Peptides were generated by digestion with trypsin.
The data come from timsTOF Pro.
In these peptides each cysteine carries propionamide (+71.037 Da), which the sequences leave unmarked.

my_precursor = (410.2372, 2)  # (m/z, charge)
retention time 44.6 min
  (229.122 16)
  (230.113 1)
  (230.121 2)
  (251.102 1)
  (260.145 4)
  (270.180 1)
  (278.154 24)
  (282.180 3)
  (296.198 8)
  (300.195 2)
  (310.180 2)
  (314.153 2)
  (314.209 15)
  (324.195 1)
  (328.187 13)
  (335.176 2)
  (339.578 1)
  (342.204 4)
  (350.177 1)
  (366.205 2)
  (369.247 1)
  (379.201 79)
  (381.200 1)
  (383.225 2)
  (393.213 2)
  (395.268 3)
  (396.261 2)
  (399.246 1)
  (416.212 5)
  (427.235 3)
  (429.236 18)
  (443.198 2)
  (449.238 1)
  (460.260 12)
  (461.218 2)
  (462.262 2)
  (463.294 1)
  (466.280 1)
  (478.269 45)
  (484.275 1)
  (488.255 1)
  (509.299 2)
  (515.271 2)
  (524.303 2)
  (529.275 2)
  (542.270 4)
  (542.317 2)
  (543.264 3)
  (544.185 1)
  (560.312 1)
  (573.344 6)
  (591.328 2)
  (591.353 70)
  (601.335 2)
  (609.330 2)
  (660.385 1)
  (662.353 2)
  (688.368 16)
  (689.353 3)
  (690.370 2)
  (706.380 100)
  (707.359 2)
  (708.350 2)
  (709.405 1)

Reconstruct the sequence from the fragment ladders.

Precursor (2+) at m/z 410.2372: neutral mass 818.460 Da.

Here is the y series, read from the C-terminus and starting from water plus a proton (19.018):
y2 278.154: +259.136 = a gap that may be K + M (this step gives no order)
y3 379.201: +101.047 = T
y4 478.269: +99.068 = V
y5 591.353: +113.084 = L/I
y6 706.380: +115.027 = D
Last y -> MH+ (whole peptide): 113.09 = L/I

Series: b; read from: N-terminus; start: a proton (1.007):
b2 229.122: +228.115 = a gap that may be D + L/I, or E + V (this step gives no order)
b3 342.204: +113.082 = L/I
b5 542.317: +200.113 = a gap that may be L/I + S, or T + V (this step gives no order)
The whole peptide (MH+ - H2O) lies 259.14 above the last b ion, matching a gap that may be K + M (this step gives no order)

These steps get as far as LDLVT[gap 259.136], leaving the gaps open. I and L are not distinguished.

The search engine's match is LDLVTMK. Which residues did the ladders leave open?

MK weighs 259.135, for the gap of 259.136.
The whole peptide comes to 818.457 Da, against 818.460 measured.

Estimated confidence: firm, 98%
Peak assignments: y2 at 278.154, y3 at 379.201, y4 at 478.269, y5 at 591.353, y6 at 706.380, b2 at 229.122, b3 at 342.204, b5 at 542.317, y2-H2O at 260.145, y4-H2O at 460.260, y5-H2O at 573.344, y6-H2O at 688.368, y6-NH3 at 689.353, b3-H2O at 324.195, b5-H2O at 524.303, a3 at 314.209, internal-DLV at 328.187, internal-DLVT at 429.236